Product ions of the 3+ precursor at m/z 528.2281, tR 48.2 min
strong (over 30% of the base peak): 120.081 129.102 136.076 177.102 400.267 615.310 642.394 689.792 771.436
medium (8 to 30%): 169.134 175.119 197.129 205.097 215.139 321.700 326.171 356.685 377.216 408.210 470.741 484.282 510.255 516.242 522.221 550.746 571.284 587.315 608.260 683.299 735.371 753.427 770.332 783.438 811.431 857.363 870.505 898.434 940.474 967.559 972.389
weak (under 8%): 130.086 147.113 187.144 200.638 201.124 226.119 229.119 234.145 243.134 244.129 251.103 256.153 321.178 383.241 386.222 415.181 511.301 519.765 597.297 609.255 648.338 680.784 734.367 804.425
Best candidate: GFYDKDSSGW[Dioxidation]SSSK
Match probability: 90%
Modifications: dioxidation on W10; Theoretical neutral mass: 1581.6583 Da; Precursor error: +2.6 ppm; Intensity explained: 38%; Protein match: ATP-dependent RNA helicase DDX3X (DDX3X, O00571); Observed mass: 1581.662 Da; Order taken from the database: G1-F2, G9-W10
Fragment matches:
mz,ion
120.081,imm. F
129.102,y1-H2O
130.086,y1-NH3
136.076,imm. Y
147.113,y1
177.102,a2
205.097,b2
234.145,y2
321.178,y3
408.210,y4
522.221,p-H2O+++
550.746,y10++
608.260,y11++
609.255,y5-NH3
680.784,y12-H2O++
683.299,y6
689.792,y12++
770.332,y7
857.363,y8
972.389,y9

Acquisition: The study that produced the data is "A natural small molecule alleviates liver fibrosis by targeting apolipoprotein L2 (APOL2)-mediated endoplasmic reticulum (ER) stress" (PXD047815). Material from Homo sapiens was analysed. Sample details: strain: LX-2; material: cell lysate; treatment: TGF-β1. Proteolysis was carried out with trypsin. Fragmentation was carried out by HCD, with Q Exactive as the instrument.